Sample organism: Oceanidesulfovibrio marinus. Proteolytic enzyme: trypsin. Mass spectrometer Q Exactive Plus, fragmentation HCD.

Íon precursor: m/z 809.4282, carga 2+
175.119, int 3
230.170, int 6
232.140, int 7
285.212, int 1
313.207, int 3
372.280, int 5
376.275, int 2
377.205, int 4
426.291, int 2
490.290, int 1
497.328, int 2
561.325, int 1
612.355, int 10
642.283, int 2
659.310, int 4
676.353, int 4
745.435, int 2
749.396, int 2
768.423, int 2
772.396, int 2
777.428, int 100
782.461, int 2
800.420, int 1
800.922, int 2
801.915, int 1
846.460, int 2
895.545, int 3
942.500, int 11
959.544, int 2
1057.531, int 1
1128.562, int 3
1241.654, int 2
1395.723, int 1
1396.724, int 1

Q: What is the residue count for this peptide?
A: Its length is 13 residues.

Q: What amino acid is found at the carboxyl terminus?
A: Residue: arginine (R).

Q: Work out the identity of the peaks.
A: y1 175.119 | tag ion 230.170 | y2 232.140 | b1 377.205 | b2-CH4SO 426.291 | b2 490.290 | b3-CH4SO 497.328 | b3 561.325 | b4-CH4SO 612.355 | y6-NH3 642.283 | y6 659.310 | b4 676.353 | y7 772.396 | prec-CH4SO(2+) 777.428 | b6-CH4SO 782.461 | prec-H2O(2+) 800.420 | prec-H2O(2+) isotope 800.922 | b6 846.460 | b7-CH4SO 895.545 | y9 942.500 | b7 959.544 | y10 1057.531 | y11 1128.562 | y12 1241.654

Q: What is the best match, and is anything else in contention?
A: [+229.1629]-M[+15.9949]IADGILPSNEGR - 99%

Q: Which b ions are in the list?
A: b1, b2, b3, b4, b6 and b7.

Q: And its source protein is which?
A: Alanine--tRNA ligase (alaS, A0ABX6NMT4), residues 291 to 303.